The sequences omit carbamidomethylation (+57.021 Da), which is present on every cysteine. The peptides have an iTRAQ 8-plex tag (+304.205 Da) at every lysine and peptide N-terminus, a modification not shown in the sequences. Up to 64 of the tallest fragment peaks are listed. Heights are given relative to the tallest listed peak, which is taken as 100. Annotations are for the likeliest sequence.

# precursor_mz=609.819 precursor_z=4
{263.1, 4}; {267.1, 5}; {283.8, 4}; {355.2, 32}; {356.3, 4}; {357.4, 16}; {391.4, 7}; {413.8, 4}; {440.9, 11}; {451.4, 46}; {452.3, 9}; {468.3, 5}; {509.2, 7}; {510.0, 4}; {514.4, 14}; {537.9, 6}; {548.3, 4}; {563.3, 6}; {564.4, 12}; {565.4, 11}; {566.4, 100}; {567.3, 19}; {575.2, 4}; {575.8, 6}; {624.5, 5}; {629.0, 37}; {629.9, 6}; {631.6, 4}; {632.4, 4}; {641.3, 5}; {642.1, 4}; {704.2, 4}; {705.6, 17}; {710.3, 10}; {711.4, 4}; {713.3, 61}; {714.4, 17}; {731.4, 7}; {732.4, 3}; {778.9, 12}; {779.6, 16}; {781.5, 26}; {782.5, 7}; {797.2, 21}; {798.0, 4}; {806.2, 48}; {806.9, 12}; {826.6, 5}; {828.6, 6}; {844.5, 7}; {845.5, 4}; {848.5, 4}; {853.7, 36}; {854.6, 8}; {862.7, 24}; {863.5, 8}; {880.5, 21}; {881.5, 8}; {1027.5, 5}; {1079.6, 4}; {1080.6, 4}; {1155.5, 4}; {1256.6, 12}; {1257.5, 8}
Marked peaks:
y1	451.4
y2	566.4
y2++	283.8
y3++	357.4
y4	826.6
y4++	413.8
y9++	641.3
y10++	705.6
y11++	778.9
y12++	828.6
b2	563.3
b3	710.3
b4	781.5
b5	880.5
b5++	440.9
b6	1027.5
b6++	514.4
b7	1155.5
b8	1256.6
b8++	629.0
b12++	806.2
b13++	862.7
y2-H2O	548.3
b12-H2O++	797.2
b13-H2O++	853.7
y3 or b10++	713.3
y1 iso1	452.3
y2 iso1	567.3
b3 iso1	711.4
b4 iso1	782.5
b5 iso1	881.5
b8 iso1	1257.5
Call: EEFAVM(ox)QTPAGELFDK
Probability: 0.99
Modified residues: oxidation on M6; Molecular formula: C95[13C]14H170N24[15N]2O34S; Bonds covered: 11 of 15; Observed mass: 2435.247 Da; Order not shown by the fragments: E1-E2, P9-E12

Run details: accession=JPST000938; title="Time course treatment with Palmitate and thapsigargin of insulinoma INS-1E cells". Sample species: Rattus rattus. The sample: material: INS-1E insulinoma cells; strain: INS-1E. Digestion was done with trypsin. The spectra come from LTQ Orbitrap Velos, and fragmentation was by CID. Fragments were measured at unit resolution, so match them within 0.5 m/z.